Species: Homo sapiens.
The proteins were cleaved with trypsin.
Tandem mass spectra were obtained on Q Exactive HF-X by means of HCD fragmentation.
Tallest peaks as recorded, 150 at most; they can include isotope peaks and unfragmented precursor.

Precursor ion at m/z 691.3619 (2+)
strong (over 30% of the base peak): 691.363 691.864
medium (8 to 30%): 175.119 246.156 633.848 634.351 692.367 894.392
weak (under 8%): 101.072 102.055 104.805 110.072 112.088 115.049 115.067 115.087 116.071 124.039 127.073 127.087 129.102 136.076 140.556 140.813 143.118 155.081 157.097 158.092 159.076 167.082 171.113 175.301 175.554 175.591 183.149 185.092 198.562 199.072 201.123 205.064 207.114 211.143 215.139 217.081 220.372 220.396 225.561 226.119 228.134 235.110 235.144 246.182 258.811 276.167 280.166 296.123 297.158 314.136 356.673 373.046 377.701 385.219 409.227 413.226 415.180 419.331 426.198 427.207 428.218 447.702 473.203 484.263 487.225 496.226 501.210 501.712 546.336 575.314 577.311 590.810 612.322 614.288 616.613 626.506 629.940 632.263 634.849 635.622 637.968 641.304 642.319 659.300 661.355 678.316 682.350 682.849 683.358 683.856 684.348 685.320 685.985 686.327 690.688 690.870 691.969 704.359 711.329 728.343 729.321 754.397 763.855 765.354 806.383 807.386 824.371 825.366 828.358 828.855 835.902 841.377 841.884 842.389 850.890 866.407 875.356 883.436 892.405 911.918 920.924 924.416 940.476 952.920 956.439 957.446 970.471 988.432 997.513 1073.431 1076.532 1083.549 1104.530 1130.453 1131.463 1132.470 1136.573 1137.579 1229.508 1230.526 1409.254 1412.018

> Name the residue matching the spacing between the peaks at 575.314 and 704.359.
A difference of 129.045 is observed; it matches glutamate (E), residue mass 129.043.

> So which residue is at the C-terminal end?
Arginine, i.e. R.

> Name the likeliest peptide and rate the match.
DLRGHVELSEAR, high

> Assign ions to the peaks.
{"102.055": "imm. E", "110.072": "imm. H", "112.088": "imm. R-NH3", "158.092": "y1-NH3", "175.119": "y1", "201.123": "a2", "246.156": "y2", "385.219": "b3", "575.314": "y5", "577.311": "y10++", "633.848": "y11++", "634.351": "y11++ isotope", "634.849": "y11++ 2nd isotope", "682.849": "prec-NH3++", "691.363": "prec++", "691.864": "prec++ isotope", "692.367": "prec++ 2nd isotope", "704.359": "y6", "940.476": "y8", "997.513": "y9", "1136.573": "b10", "1137.579": "b10 isotope"}

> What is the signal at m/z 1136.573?
The peak at m/z 1136.573 belongs to b10, i.e. the first 10 residues (DLRGHVELSE), charge 1+.

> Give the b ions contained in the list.
b3 and b10.

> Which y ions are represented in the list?
y1, y2, y5, y6, y8, y9, y10 and y11.